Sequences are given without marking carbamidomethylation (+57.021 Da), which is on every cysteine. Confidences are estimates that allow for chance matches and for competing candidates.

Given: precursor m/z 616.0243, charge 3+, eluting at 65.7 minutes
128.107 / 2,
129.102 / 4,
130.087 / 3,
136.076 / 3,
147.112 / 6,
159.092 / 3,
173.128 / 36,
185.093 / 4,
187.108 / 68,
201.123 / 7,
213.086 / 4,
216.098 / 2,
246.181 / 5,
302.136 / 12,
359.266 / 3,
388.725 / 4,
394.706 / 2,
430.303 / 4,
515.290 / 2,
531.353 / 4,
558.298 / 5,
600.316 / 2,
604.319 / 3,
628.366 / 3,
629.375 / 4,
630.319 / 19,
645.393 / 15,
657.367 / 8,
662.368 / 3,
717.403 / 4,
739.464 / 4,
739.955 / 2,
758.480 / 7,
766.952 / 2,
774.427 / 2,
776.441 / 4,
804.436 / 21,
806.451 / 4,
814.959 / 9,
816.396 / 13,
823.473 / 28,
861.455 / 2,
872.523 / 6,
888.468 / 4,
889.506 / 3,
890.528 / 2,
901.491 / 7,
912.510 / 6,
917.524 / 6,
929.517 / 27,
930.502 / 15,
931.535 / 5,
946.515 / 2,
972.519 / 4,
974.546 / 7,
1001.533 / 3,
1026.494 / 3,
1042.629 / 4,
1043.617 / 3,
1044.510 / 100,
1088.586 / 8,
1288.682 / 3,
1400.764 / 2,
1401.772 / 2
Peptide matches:
#1 SINSRVFIGNLNTALVK (prob. 80%)
#2 SINSRVFIGNLNTAIVK (prob. 20%)
I/L variants: identical fragment masses.
Matched peaks (first sequence): 129.10 [y(1)-H2O]; 130.09 [y(1)-NH3]; 147.11 [y(1)]; 173.13 [a(2)]; 201.12 [b(2)]; 246.18 [y(2)]; 359.27 [y(3)]; 430.30 [y(4)]; 531.35 [y(5)]; 558.30 [b(5)]; 628.37 [y(6)-NH3]; 629.38 [a(6)]; 645.39 [y(6)]; 657.37 [b(6)]; 758.48 [y(7)]; 776.44 [a(7)]; 804.44 [b(7)]; 814.96 [y(15)-NH3^2]; 823.47 [y(15)^2]; 872.52 [y(8)]; 912.51 [y(9)-NH3]; 917.52 [b(8)]; 974.55 [b(9)]; 1042.63 [y(10)]; 1088.59 [b(10)]

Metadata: organism=Homo sapiens. The sample: strain: U2OS; treatment: hydroxyurea; time: 2 h; extract: His10-SUMO-2 conjugate purification (denaturing). Protease: trypsin. Fragmented by HCD.